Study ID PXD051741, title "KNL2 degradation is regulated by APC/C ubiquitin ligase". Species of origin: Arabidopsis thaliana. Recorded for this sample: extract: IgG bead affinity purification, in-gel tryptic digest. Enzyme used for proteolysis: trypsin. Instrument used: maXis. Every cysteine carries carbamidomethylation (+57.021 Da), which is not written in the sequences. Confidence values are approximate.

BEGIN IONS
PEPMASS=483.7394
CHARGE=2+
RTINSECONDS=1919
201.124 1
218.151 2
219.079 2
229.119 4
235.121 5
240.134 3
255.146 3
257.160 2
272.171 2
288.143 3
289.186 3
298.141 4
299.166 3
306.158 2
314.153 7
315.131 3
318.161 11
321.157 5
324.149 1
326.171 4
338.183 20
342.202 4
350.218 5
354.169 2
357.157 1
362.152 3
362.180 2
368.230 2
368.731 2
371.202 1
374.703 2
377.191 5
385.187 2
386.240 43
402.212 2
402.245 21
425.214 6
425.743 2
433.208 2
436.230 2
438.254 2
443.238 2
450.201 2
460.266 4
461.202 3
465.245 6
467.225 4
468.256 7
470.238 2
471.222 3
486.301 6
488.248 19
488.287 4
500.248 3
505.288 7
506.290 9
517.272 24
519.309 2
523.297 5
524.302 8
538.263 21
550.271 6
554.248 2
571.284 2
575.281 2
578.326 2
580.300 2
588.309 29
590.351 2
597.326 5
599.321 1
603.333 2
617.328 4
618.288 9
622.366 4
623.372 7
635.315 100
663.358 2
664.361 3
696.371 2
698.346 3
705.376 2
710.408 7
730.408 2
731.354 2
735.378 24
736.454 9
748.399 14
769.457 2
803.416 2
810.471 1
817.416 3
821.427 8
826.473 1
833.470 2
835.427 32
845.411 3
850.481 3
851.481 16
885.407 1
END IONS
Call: MSLPAEYR
ID confidence: 0.99
Alternatives: none close
Modifications: none | Molecular formula: C42H67N11O13S | Matched intensity: 36% | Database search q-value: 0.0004 | From protein: Elongator complex protein 3 (HAG3, Q93ZR1) | Protein positions: 193-200 | Species: Arabidopsis thaliana | Residues whose order the peaks leave open: Y7-R8
Peak labels: 338.183: y2 +YR; 467.225: y3 +E; 538.263: y4 +A; 635.315: y5 +P; 318.161: y5^2; 748.399: y6 +L; 374.703: y6^2; 835.427: y7 +S; 219.079: b2 +MS; 321.157: y2-17; 450.201: y3-17; 618.288: y5-17; 817.416: y7-18; 314.153: b3-18; 298.141: internal PAE; 461.202: internal PAEY